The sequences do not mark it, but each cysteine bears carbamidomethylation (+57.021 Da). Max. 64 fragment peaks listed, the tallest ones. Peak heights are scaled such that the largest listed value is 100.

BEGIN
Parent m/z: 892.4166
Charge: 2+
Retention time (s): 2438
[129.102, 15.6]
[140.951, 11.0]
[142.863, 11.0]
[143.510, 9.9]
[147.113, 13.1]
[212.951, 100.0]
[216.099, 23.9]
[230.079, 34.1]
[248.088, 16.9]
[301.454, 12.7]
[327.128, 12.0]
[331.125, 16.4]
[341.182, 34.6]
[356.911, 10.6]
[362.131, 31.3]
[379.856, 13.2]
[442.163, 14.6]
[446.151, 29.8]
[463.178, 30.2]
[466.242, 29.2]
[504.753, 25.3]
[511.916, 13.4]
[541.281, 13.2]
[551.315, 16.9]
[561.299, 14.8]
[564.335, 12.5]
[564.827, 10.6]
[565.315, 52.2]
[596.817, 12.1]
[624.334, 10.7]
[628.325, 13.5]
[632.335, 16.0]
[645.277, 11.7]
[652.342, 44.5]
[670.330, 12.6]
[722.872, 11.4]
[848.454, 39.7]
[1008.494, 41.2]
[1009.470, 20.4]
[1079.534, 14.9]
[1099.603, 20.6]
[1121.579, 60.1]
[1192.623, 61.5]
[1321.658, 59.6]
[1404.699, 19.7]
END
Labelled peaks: 248.088 y2+ +DN; 362.131 y3+ +N; 463.178 y4+ +T; 466.242 b4+; 565.315 b5+ +V; 652.342 b6+ +S; 1008.494 b9+ +PVC; 504.753 b9++; 1121.579 b10+ +L; 561.299 b10++; 1192.623 b11+ +A; 596.817 b11++; 1321.658 b12+ +E; 230.079 y2-H2O+; 446.151 y4-NH3+; 1404.699 b13-H2O+; 216.099 int NT; 331.125 int TND; 541.281 int PVCLA
Peptide call: INTHVSPVCLAETNDN 99%
Modified residues: only the fixed ones
Elemental formula: C73H118N22O28S
Monoisotopic mass: 1782.8207 Da
Precursor mass error: -1.1 ppm

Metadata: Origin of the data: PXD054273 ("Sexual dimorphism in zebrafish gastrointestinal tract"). In terms of species, the sample is from Danio rerio. The proteins had been digested by trypsin. Fragmentation by HCD; spectra measured on Q Exactive HF.